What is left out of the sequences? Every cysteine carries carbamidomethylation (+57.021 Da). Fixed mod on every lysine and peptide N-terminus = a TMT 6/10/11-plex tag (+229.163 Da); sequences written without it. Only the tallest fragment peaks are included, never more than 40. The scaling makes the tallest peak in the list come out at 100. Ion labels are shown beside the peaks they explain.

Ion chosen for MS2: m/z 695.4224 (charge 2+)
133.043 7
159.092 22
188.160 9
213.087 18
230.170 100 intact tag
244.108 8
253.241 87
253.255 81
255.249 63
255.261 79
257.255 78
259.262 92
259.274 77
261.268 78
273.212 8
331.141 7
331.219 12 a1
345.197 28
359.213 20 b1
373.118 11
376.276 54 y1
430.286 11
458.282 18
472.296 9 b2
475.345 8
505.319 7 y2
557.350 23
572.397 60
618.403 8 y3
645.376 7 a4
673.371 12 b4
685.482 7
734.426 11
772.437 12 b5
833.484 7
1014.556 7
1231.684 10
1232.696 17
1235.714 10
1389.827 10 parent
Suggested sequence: ELNSVIEK - 90%
Modified residues: only the fixed ones
Formula: C56[13C]8H110N12[15N]2O19
Theoretical neutral mass: 1388.8281 Da
Intensity explained: 21%
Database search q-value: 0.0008
Observed mass: 1388.830 Da
Order not shown by the fragments: N3-S4

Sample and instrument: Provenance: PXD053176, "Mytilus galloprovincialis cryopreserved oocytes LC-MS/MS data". The sample analysed here came from Mytilus galloprovincialis. The sample: material: oocytes; multiplexed conditions: seawater control, DMSO 1.5 M, ethylene glycol 1.5 M, each cryoprotectant with flash freezing or monitored slow freezing; fraction: 4. Proteolytic enzyme: trypsin. For these measurements the instrument was LTQ Orbitrap Elite.